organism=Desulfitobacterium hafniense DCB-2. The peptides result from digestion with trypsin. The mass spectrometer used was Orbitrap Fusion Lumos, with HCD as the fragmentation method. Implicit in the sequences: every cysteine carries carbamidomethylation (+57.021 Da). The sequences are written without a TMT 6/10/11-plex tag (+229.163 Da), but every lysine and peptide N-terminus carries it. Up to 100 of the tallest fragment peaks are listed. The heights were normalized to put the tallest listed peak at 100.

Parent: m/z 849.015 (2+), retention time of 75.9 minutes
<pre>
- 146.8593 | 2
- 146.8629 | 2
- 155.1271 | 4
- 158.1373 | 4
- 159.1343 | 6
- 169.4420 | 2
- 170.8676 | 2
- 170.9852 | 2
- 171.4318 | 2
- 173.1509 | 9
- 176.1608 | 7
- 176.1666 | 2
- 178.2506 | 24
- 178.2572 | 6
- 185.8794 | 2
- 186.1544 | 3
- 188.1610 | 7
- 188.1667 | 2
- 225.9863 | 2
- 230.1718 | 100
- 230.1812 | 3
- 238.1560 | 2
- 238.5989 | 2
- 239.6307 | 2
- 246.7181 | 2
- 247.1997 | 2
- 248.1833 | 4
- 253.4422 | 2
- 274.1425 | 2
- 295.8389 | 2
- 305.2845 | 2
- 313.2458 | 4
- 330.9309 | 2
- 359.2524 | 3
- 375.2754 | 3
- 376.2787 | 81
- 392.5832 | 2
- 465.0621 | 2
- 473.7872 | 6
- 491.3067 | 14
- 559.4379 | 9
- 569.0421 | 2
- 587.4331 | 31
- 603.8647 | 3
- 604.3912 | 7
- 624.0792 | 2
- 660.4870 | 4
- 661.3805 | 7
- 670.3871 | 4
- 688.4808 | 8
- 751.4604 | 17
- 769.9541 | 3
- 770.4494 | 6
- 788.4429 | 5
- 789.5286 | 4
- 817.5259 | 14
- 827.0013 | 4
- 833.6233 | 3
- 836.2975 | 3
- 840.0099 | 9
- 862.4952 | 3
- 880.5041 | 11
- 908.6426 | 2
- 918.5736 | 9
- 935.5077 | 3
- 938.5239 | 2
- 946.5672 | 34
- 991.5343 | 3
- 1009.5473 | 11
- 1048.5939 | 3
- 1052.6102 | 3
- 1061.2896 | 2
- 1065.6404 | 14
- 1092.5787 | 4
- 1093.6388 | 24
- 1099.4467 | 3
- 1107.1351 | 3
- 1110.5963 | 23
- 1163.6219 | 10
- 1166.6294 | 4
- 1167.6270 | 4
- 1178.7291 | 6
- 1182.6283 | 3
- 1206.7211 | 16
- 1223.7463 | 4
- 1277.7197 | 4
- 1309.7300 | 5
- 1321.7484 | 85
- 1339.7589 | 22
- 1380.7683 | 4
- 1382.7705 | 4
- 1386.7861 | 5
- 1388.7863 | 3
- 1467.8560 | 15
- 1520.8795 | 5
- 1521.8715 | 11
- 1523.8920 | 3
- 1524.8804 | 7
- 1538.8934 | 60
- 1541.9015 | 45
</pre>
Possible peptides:
1. KTEEFLDK (99%)
Mods: only the fixed ones
Monoisotopic mass: 1696.0016 Da
Explained intensity: 58%
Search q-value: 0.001
Organism: Desulfitobacterium hafniense
Measured neutral mass: 1696.015 Da
Order taken from the database: none
Explained peaks:
mz,ion
230.1718,cleaved tag
359.2524,y1-NH3
376.2787,y1
473.7872,b4++
491.3067,y2
559.4379,a1
587.4331,b1
603.8647,b6++
604.3912,y3
660.4870,a2
661.3805,b7++
688.4808,b2
751.4604,y4
789.5286,a3
817.5259,b3
840.0099,p-H2O++
862.4952,y5-H2O
880.5041,y5
918.5736,a4
946.5672,b4
991.5343,y6-H2O
1009.5473,y6
1065.6404,a5
1092.5787,y7-H2O
1093.6388,b5
1110.5963,y7
1178.7291,a6
1206.7211,b6
1321.7484,b7